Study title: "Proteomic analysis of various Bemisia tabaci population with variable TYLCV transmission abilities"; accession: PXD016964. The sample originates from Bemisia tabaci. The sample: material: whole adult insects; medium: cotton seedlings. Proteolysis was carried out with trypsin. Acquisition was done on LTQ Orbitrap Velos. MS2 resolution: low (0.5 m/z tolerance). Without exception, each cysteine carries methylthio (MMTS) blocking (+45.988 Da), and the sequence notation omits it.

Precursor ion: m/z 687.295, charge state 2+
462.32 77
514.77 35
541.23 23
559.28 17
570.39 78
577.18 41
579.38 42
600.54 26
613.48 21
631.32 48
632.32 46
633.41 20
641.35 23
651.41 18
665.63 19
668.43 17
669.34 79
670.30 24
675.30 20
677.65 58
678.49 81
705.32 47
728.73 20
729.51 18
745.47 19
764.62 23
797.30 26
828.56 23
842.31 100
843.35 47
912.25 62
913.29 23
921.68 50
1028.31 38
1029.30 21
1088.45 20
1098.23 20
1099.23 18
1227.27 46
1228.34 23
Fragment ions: 462.32 [y3], 577.18 [y4], 705.32 [y5], 842.31 [y6], 1028.31 [y7], 514.77 [y7^2], 579.38 [y8^2], 669.34 [b5], 797.30 [b6], 912.25 [b7], 1098.23 [b8], 1227.27 [b9], 559.28 [y4-H2O], 678.49 [precursor-H2O^2], 670.30 [b5 iso1], 843.35 [y6 iso1], 913.29 [b7 iso1], 1029.30 [y7 iso1], 1099.23 [b8 iso1], 1228.34 [b9 iso1]
Leading candidate: SEEWHQDWEK - 0.90
Modifications: none; Intensity explained: 60%; Protein: Uncharacterized protein (BEMITA_LOCUS522, A0A9N9ZZE0); Stretches of unproven order: S1-E2